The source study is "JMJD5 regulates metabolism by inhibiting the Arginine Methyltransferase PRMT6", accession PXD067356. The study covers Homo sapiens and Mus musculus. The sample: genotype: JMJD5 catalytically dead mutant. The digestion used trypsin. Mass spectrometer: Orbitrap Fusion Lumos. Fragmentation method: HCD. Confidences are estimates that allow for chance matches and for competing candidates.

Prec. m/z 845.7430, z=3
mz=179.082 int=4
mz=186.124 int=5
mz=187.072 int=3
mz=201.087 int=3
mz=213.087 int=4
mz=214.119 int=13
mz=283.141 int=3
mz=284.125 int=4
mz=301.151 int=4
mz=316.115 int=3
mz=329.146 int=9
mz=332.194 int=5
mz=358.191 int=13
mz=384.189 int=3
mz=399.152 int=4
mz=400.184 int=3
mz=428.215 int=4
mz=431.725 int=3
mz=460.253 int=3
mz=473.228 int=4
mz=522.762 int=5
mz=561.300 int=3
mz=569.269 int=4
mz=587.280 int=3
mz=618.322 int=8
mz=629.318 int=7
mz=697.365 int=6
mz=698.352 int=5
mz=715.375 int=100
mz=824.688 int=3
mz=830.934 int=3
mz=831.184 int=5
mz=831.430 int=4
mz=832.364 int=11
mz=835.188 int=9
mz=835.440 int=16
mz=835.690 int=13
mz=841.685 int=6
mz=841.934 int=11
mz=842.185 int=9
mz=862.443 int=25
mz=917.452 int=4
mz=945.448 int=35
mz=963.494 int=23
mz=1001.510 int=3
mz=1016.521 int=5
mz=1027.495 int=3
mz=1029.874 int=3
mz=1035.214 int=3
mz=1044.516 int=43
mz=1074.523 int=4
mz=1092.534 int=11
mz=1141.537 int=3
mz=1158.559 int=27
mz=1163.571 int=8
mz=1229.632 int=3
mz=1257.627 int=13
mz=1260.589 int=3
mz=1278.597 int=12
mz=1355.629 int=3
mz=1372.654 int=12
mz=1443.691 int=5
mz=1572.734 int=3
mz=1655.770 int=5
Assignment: [Carbamyl]-GLSMDRELVNVDAETFPGTQGQK
Confidence: moderate
Other contenders: none close
Observed mass: 2534.207 Da
Marked peaks: 186.124 is a2, 187.072 is int. DA, 201.087 is int. AE, 214.119 is b2, 283.141 is b3-H2O, 301.151 is b3, 316.115 is int. DAE, 329.146 is int. NVD, 332.194 is y3, 358.191 is y7++, 384.189 is int. PGTQ, 400.184 is int. NVDA, 428.215 is int. VNVD, 431.725 is y8++, 460.253 is y4, 473.228 is b8++, 522.762 is b9++, 561.300 is y5, 569.269 is int. PGTQGQ, 618.322 is y6, 629.318 is b11++, 697.365 is y7-H2O, 698.352 is y7-NH3, 715.375 is y7, 832.364 is b7, 862.443 is y8, 917.452 is a8, 945.448 is b8, 963.494 is y9, 1016.521 is a9, 1027.495 is b9-NH3, 1044.516 is b9, 1074.523 is y10-H2O, 1092.534 is y10, 1141.537 is b10-NH3, 1158.559 is b10, 1163.571 is y11, 1229.632 is a11, 1257.627 is b11, 1260.589 is y12-H2O, 1278.597 is y12, 1355.629 is b12-NH3, 1372.654 is b12, 1443.691 is b13, 1572.734 is b14, 1655.770 is b15-H2O